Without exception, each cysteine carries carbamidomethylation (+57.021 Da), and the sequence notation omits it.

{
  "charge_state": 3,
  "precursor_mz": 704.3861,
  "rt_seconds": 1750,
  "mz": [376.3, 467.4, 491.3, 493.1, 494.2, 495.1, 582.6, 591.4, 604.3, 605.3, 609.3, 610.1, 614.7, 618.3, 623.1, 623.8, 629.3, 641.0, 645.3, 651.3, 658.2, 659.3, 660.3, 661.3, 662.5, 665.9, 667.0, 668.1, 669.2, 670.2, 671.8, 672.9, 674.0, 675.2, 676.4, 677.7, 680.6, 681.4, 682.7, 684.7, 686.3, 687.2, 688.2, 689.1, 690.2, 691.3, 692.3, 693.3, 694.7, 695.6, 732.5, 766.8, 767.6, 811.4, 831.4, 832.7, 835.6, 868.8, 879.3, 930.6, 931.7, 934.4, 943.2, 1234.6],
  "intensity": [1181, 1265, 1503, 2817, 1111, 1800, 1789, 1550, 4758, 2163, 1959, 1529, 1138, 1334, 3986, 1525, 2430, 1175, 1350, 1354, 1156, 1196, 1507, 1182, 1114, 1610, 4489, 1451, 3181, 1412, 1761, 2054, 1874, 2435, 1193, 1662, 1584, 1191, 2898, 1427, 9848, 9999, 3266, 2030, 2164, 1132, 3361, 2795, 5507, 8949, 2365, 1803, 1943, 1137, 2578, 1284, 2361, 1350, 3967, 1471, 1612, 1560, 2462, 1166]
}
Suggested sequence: ILQSHISDTSVVVKLDNSR
Assignment confidence: secure
Modified residues: none
Chemical formula: C90H155N27O31
Calculated monoisotopic mass: 2110.1382 Da
Intensity explained: 29%
Backbone bonds with an ion: 13 of 18
Measured neutral mass: 2110.136 Da
Stretches of unproven order: T9-V11, N17-R19
Peaks accounted for: 376.3 is y3, 491.3 is y4, 591.4 is b11++, 604.3 is y5, 605.3 is y5 13C, 609.3 is y11++, 629.3 is y17+++, 641.0 is b12++, 667.0 is y12++, 692.3 is b6, 732.5 is y6, 766.8 is y14++, 831.4 is y7, 835.6 is y15++, 868.8 is b16++, 879.3 is y16++, 930.6 is y8, 943.2 is y17++

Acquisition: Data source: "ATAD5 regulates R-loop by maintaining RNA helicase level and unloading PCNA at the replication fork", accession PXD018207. The material is from Homo sapiens. Conditions of this sample: strain: HEK293T; material: nuclear extract; extract: Strep-Tactin pull-down. Protease for the digest: trypsin. Setup: Orbitrap Fusion Lumos, CID. Fragment masses are of low resolution, good to about 0.5 m/z.